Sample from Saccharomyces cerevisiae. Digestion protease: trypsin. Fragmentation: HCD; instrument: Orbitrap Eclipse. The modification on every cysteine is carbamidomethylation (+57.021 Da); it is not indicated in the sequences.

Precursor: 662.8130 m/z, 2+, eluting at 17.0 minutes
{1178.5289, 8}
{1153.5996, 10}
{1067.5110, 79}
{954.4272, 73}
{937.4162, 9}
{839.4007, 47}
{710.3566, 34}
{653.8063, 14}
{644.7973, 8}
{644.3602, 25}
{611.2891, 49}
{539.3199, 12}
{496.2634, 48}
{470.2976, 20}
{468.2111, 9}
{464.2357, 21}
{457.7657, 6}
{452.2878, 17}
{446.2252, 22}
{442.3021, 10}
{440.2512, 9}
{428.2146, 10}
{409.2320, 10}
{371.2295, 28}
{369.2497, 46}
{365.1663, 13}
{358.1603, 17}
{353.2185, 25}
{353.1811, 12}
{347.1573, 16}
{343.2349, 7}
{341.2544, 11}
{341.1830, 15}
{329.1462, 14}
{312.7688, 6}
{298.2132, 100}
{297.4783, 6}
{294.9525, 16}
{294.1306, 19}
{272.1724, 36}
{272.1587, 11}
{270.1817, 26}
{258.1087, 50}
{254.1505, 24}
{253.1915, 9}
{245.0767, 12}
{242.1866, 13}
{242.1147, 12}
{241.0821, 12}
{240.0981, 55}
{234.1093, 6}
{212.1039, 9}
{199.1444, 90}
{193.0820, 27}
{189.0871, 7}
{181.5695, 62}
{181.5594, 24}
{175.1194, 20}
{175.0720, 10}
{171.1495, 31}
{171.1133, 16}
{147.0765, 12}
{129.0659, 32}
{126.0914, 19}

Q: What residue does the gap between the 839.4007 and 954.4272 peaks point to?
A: For a gap of 115.0265, the match is aspartate (D), with residue mass 115.0269.

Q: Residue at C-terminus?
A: Arginine [R].

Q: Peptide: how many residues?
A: The peptide has 11 residues.

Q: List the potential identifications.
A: EQLDEVDSHPR
Confidence in the match: secure, 99%
Also possible: nothing close

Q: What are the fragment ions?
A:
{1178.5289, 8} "?"
{1153.5996, 10} "?"
{1067.5110, 79} "y9"
{954.4272, 73} "y8"
{937.4162, 9} "?"
{839.4007, 47} "y7"
{710.3566, 34} "y6"
{653.8063, 14} "precursor-H2O++"
{644.7973, 8} "?"
{644.3602, 25} "?"
{611.2891, 49} "y5"
{539.3199, 12} "?"
{496.2634, 48} "y4"
{470.2976, 20} "?"
{468.2111, 9} "b4-H2O"
{464.2357, 21} "?"
{457.7657, 6} "?"
{452.2878, 17} "?"
{446.2252, 22} "?"
{442.3021, 10} "?"
{440.2512, 9} "?"
{428.2146, 10} "?"
{409.2320, 10} "y3"
{371.2295, 28} "?"
{369.2497, 46} "?"
{365.1663, 13} "?"
{358.1603, 17} "internal LDE"
{353.2185, 25} "?"
{353.1811, 12} "b3-H2O"
{347.1573, 16} "?"
{343.2349, 7} "?"
{341.2544, 11} "?"
{341.1830, 15} "?"
{329.1462, 14} "?"
{312.7688, 6} "?"
{298.2132, 100} "?"
{297.4783, 6} "?"
{294.9525, 16} "?"
{294.1306, 19} "?"
{272.1724, 36} "y2"
{272.1587, 11} "?"
{270.1817, 26} "?"
{258.1087, 50} "b2"
{254.1505, 24} "?"
{253.1915, 9} "?"
{245.0767, 12} "?"
{242.1866, 13} "?"
{242.1147, 12} "?"
{241.0821, 12} "b2-NH3"
{240.0981, 55} "b2-H2O"
{234.1093, 6} "?"
{212.1039, 9} "?"
{199.1444, 90} "?"
{193.0820, 27} "?"
{189.0871, 7} "?"
{181.5695, 62} "?"
{181.5594, 24} "?"
{175.1194, 20} "y1"
{175.0720, 10} "?"
{171.1495, 31} "?"
{171.1133, 16} "?"
{147.0765, 12} "?"
{129.0659, 32} "?"
{126.0914, 19} "?"

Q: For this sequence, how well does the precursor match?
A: Since the calculated m/z is 662.8100, the error works out to +4.5 ppm.